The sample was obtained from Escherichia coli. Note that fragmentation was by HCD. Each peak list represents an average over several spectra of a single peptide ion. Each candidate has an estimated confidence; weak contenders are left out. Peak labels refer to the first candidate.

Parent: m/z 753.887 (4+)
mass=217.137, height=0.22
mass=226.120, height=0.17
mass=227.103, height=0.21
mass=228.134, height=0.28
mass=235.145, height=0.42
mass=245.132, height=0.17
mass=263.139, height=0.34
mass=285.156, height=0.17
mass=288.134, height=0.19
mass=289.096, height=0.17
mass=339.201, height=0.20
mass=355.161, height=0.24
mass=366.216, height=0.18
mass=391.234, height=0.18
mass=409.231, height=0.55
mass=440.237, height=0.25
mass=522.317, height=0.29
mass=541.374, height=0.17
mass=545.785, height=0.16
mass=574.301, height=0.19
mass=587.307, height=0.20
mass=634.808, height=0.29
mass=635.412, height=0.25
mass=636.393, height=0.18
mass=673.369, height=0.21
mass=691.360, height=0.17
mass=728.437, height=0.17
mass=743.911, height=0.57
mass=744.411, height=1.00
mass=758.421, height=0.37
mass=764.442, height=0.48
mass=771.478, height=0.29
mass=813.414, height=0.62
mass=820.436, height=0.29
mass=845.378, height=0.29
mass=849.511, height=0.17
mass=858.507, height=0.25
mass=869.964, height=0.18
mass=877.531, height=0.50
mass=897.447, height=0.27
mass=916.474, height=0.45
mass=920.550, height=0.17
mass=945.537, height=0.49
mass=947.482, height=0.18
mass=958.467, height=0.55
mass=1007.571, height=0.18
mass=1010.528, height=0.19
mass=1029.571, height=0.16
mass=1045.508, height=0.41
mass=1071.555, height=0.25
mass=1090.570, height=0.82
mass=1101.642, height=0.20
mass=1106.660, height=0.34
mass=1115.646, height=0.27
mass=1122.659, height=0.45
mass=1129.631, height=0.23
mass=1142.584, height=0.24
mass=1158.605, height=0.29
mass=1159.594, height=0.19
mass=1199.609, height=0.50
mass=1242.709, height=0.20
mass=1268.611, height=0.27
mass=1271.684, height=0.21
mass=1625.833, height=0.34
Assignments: 289.096 = int. C(cam)GA | 339.201 = int. GALP | 355.161 = int. PEQ | 440.237 = y4+ | 574.301 = b5+ | 587.307 = y5+ | 691.360 = y12-H2O++ | 758.421 = b7+ | 813.414 = y14++ | 869.964 = y15++ | 916.474 = y8+ | 1045.508 = y9+ | 1158.605 = y10+ | 1159.594 = y10+ isotope | 1271.684 = y11+ | 1625.833 = y14+
Proposed peptides:
1. NSKPFIAIN(deam)C(cam)GALPEQLLESELFGHAR (90%)
Matched intensity: 23%